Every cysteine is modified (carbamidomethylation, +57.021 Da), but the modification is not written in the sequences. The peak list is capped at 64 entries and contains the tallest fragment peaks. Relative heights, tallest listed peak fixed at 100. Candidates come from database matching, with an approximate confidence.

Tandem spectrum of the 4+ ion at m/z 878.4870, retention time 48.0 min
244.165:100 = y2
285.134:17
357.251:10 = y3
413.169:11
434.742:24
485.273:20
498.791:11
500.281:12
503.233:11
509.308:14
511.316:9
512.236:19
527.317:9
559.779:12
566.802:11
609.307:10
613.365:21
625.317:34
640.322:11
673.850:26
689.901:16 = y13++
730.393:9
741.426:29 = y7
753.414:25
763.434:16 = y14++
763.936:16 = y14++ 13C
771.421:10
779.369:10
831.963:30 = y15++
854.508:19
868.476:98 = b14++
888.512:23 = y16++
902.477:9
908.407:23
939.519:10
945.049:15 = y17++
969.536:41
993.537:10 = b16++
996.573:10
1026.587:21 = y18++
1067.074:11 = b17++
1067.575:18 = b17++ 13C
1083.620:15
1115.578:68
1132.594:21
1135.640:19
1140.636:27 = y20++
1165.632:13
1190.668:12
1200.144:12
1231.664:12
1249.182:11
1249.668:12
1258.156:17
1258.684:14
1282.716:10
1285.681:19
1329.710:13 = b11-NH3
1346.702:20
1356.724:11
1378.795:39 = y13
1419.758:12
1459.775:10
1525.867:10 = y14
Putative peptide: (+43.01)-SLKKLQLDYVDLYLLHFPMALKPGETPLPK, very likely
Mods: carbamylation on the N-terminus
Formula: C166H264N38O43S
Mass error: -4.9 ppm
Bond coverage: 10 of 29
Protein match: Aldo-keto reductase family 1 member C4 (AKR1C4, P17516)
Measured neutral mass: 3509.919 Da
Residues the ladder does not order: S1-V10, D11-L12, P18-P23, G24-P27, P29-K30

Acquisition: The sample analysed here came from Homo sapiens. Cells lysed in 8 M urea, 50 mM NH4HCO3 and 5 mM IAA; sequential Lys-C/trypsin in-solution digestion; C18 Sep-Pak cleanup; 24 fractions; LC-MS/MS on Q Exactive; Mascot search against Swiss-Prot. Sample conditions: run type: fraction series; strain: MHCC97H; material: cells; health: hepatocellular carcinoma; method: Q Exactive, data-dependent LC-MS/MS; fraction: fraction 17. Tandem mass spectra were obtained by HCD.